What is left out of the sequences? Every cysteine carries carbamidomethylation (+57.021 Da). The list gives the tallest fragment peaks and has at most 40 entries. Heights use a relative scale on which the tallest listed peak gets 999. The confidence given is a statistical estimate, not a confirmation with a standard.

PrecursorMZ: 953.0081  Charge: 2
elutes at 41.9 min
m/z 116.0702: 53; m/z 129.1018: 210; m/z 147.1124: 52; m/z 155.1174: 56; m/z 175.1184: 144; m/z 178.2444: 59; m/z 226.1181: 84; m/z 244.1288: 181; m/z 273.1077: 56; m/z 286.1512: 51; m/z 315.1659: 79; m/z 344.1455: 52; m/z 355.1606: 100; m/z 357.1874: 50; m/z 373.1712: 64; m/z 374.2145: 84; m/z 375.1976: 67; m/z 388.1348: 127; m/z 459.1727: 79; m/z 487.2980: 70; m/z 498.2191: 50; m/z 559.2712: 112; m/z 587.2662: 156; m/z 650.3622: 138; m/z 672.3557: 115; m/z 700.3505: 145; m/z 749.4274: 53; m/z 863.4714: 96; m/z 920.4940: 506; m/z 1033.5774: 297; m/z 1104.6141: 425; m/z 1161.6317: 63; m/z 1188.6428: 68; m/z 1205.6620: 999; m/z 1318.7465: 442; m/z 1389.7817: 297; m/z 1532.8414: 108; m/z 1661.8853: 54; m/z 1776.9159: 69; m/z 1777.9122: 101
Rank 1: KDEE[+14.0157]AITALGNVYLAQR
Reliability: highly likely
Could also be: nothing close
Modifications: methylation on E4
Chemical formula: C83H137N23O28
Calculated monoisotopic mass: 1904.0003 Da
Precursor mass error: +0.7 ppm
Share of listed intensity explained: 89%
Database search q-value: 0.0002
Observed mass: 1904.002 Da
Order taken from the database: A15-Q16
Interpreted peaks: 175.1184 [y1]; 226.1181 [b2-H2O]; 244.1288 [b2]; 273.1077 [int. EE[+14.0157]]; 286.1512 [y2-NH3]; 344.1455 [int. EE[+14.0157]A]; 355.1606 [b3-H2O]; 357.1874 [y3-NH3]; 373.1712 [b3]; 374.2145 [y3]; 388.1348 [int. DEE[+14.0157]]; 459.1727 [int. DEE[+14.0157]A]; 487.2980 [y4]; 498.2191 [b4-H2O]; 559.2712 [a5]; 587.2662 [b5]; 650.3622 [y5]; 672.3557 [a6]; 700.3505 [b6]; 749.4274 [y6]; 863.4714 [y7]; 920.4940 [y8]; 1033.5774 [y9]; 1104.6141 [y10]; 1188.6428 [y11-NH3]; 1205.6620 [y11]; 1318.7465 [y12]; 1389.7817 [y13]; 1532.8414 [y14]; 1661.8853 [y15]; 1776.9159 [y16]; 1777.9122 [y16 iso1]

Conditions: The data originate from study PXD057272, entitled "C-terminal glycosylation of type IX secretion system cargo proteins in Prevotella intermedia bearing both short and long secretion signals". The sample was obtained from Prevotella intermedia ATCC 25611 = DSM 20706. The sample: strain: ATCC 25611; medium: brain-heart infusion and tryptic soy broth with hemin, vitamin K and cysteine; time: 24 h growth. The proteins underwent trypsin digestion. What were the spectra measured on? Orbitrap Fusion Lumos.